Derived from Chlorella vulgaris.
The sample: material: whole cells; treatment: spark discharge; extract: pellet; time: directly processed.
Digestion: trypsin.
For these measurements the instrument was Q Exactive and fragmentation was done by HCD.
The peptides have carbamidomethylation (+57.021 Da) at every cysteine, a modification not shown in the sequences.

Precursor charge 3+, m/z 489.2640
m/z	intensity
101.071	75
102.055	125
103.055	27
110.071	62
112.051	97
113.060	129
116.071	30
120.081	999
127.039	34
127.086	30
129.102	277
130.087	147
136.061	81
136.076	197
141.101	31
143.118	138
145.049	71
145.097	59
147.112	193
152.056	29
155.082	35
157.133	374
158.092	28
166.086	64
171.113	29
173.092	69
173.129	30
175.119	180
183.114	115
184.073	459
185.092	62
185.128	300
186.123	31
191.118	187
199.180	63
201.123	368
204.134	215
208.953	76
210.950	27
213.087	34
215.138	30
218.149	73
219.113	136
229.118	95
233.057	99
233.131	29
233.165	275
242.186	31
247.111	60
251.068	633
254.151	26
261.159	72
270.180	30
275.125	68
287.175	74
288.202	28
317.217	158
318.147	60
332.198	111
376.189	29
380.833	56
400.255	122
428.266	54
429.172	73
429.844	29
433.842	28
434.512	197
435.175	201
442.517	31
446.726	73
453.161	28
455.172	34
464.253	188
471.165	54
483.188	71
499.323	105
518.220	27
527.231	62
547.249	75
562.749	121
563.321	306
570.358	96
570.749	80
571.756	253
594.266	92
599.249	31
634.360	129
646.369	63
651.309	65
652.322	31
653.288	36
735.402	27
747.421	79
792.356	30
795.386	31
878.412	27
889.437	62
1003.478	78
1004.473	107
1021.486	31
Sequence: IAFLDGNTAVM(ox)LGK
Reliability: 0.99
Mods: oxidation on M11
Molecular formula: C65H108N16O20S
Calculated monoisotopic mass: 1464.7647 Da
Mass error: +3.8 ppm
Explained intensity: 37%
Bond coverage: 9 of 13
Protein: Tr-type G domain-containing protein (D9Q98_006853, A0A9D4TJ30)
Location: 443-456
Residues whose order the peaks leave open: I1-A2, L4-N7
Marked peaks: imm(F) = 120.081; y1-H2O = 129.102; y1-NH3 = 130.087; y1 = 147.112; a2 = 157.133; b2 = 185.128; y2-H2O = 186.123; y2 = 204.134; y3 = 317.217; internal AVM(ox) = 318.147; b3 = 332.198; internal FLD = 376.189; y4-CH4SO = 400.255; y4 = 464.253; y5-CH4SO = 499.323; y5 = 563.321; y6-CH4SO = 570.358; y6 = 634.360; y7 = 735.402; y9-NH3 = 889.437; y10-H2O = 1003.478; y10-NH3 = 1004.473